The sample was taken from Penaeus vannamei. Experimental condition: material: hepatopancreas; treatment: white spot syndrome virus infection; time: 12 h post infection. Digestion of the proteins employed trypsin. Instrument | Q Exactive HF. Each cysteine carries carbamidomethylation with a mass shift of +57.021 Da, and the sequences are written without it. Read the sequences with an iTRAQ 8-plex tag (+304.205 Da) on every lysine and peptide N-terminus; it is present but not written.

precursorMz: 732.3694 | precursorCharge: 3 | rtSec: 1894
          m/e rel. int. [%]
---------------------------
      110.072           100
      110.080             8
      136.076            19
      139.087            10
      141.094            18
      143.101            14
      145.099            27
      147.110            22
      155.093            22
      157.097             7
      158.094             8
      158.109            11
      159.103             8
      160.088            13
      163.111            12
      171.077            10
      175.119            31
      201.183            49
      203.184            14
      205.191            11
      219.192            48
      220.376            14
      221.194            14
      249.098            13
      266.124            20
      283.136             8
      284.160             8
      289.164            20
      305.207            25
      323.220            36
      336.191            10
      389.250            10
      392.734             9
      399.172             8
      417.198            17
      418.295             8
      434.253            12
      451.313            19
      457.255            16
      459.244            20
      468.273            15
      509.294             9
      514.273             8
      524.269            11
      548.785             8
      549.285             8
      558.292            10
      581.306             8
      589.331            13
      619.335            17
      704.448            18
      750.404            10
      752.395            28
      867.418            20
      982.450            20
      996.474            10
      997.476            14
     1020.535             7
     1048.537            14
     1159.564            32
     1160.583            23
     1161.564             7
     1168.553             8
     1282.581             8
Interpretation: HQTLENSVDDYAETIR
How sure: near certain, 99%
Modified residues: only the fixed ones | Formula: C86[13C]7H147N26[15N]O34 | Monoisotopic mass: 2194.0809 Da | Intensity explained: 30% | Bonds covered: 10 of 15 | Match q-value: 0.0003 | Organism: Penaeus vannamei | Precursor neutral mass: 2194.086 Da | Residues whose order the peaks leave open: H1-T3, S7-V8, A12-E13, T14-I15
Explained peaks:
110.07	imm. H
136.08	imm. Y
158.09	y1-NH3
175.12	y1
336.19	b3++
389.25	y3
392.73	b4++
457.26	b5++
514.27	b6++
548.79	b7-H2O++
549.29	b7-NH3++
589.33	y5
752.40	y6
867.42	y7
982.45	y8
1168.55	y10
1282.58	y11